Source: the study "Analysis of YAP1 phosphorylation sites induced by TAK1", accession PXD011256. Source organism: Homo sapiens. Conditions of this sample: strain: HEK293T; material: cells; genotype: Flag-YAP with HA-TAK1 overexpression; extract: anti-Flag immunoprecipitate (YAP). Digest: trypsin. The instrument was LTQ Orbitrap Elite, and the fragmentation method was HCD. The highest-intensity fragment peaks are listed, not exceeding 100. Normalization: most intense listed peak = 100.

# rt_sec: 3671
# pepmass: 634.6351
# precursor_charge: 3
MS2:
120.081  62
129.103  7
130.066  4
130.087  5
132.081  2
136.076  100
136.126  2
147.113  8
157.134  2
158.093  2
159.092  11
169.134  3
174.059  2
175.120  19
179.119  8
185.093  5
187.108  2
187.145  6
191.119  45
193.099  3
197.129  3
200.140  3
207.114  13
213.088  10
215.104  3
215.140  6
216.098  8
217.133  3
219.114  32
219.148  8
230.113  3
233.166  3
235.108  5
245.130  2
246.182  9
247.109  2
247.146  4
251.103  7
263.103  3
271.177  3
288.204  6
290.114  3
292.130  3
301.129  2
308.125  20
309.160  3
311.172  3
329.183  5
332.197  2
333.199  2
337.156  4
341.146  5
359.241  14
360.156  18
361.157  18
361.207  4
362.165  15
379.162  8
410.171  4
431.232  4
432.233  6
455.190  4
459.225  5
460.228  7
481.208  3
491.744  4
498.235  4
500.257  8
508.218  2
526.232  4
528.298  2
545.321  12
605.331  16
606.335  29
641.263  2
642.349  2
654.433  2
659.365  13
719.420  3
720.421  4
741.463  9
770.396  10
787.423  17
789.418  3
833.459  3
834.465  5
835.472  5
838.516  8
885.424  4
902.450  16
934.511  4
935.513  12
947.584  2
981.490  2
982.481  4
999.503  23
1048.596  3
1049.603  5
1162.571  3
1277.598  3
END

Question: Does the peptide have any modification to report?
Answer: No, nothing to report.

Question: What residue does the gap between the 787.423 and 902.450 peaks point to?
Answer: Peak-to-peak difference 115.027; matches aspartate (D), residue mass 115.027.

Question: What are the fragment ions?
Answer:
y(1): 175.120
y(2): 288.204
y(3): 359.241
y(4): 545.321
y(5): 659.365
y(6): 787.423
y(7): 902.450
y(8): 999.503
y(8)++: 500.257
y(9): 1162.571
y(10): 1277.598
b(3): 308.125
b(4): 379.162
b(5): 526.232
y(1)-NH3: 158.093
y(2)-NH3: 271.177
y(4)-NH3: 528.298
y(6)-NH3: 770.396
y(7)-NH3: 885.424
y(8)-H2O: 981.490
y(8)-NH3: 982.481
y(8)-NH3++: 491.744
b(3)-H2O: 290.114
b(5)-H2O: 508.218
a(5): 498.235
int(PD-CO): 185.093
int(VD-CO): 187.108
int(AF-CO): 191.119
int(YA-CO): 207.114
int(PD): 213.088
int(VD): 215.104
int(AF): 219.114
int(FV-CO): 219.148
int(YA): 235.108
int(FV): 247.146
int(GYA): 292.130
int(NW): 301.129
int(PDQ): 341.146
int(PDQN): 455.190
F immonium: 120.081
Y immonium: 136.076
W immonium: 159.092

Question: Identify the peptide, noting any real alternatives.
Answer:
1. SGYAFVDYPDQNWAIR	99%

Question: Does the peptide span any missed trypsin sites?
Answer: Missed sites: 0.

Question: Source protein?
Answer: Insulin-like growth factor 2 mRNA-binding protein 2 (IGF2BP2, Q9Y6M1), residues 38 to 53.

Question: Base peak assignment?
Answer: Identity of m/z 136.076: Y immonium - the immonium ion of tyrosine.

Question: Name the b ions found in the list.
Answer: b3, b4 and b5.